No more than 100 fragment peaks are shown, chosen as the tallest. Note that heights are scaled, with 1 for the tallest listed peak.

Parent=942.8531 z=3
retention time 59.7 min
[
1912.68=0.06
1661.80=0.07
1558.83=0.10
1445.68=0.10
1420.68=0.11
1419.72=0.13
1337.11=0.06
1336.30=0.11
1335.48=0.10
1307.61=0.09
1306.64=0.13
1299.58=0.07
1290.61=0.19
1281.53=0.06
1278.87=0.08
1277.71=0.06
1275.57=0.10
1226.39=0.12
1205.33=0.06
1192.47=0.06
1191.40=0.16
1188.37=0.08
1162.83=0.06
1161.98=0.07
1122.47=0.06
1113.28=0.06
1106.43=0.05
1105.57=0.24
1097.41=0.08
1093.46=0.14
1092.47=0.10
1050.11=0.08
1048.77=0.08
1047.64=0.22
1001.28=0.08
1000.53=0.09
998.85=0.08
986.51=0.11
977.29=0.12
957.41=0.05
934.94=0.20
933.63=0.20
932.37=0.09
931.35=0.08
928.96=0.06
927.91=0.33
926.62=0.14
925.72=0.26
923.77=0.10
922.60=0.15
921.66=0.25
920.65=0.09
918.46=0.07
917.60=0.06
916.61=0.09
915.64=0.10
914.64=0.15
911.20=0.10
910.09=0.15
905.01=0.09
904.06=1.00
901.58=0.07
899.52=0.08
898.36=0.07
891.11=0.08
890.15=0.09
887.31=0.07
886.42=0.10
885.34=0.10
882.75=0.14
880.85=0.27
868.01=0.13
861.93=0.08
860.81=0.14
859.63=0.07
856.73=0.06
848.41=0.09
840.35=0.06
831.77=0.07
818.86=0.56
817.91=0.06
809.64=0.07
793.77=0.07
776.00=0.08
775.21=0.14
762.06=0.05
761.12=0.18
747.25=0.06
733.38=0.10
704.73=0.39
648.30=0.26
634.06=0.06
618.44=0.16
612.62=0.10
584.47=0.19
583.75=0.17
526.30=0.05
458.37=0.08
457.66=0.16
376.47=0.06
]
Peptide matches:
  [TMT6plex]-VK[TMT6plex]LDHDGAILDVDEDDIEK[TMT6plex] - 99%
Modified residues: a TMT 6/10/11-plex tag on the N-terminus, a TMT 6/10/11-plex tag on K2 and a TMT 6/10/11-plex tag on K19
Calculated monoisotopic mass: 2825.5267 Da
Precursor error: +3.8 ppm
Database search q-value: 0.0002
From protein: Unconventional myosin-XVIIIa (Myo18a, Q9JMH9)
Location: 380-398
Precursor neutral mass: 2825.537 Da
Order not shown by the fragments: V1-D4, D6-G7
Annotated peaks:
| m/z | ion |
|---|---|
| 376.47 | y1 |
| 526.30 | b5++ |
| 612.62 | b7++ |
| 618.44 | y3 |
| 648.30 | b8++ |
| 704.73 | b9++ |
| 733.38 | y4 |
| 761.12 | b10++ |
| 809.64 | b11-H2O++ |
| 818.86 | b11++ |
| 848.41 | y5 |
| 868.01 | b12++ |
| 914.64 | b4 |
| 915.64 | b4 iso1 |
| 925.72 | b13++ |
| 977.29 | y6 |
| 1047.64 | b15++ |
| 1092.47 | y7 |
| 1105.57 | b16++ |
| 1161.98 | b17++ |
| 1191.40 | y8 |
| 1192.47 | y8 iso1 |
| 1226.39 | b18++ |
| 1277.71 | b8-NH3 |
| 1306.64 | y9 |
| 1307.61 | y9 iso1 |
| 1419.72 | y10 |
| 1420.68 | y10 iso1 |

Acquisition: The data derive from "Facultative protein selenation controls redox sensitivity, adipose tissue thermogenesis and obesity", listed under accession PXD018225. The origin of the sample is Mus musculus. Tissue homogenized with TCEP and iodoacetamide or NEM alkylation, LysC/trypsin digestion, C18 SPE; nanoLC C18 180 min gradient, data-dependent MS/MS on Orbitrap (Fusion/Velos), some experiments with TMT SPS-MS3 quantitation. The peptides result from digestion with trypsin. Fragmentation was carried out by CID, with LTQ Orbitrap Velos as the instrument. MS2 resolution: low (0.5 m/z tolerance).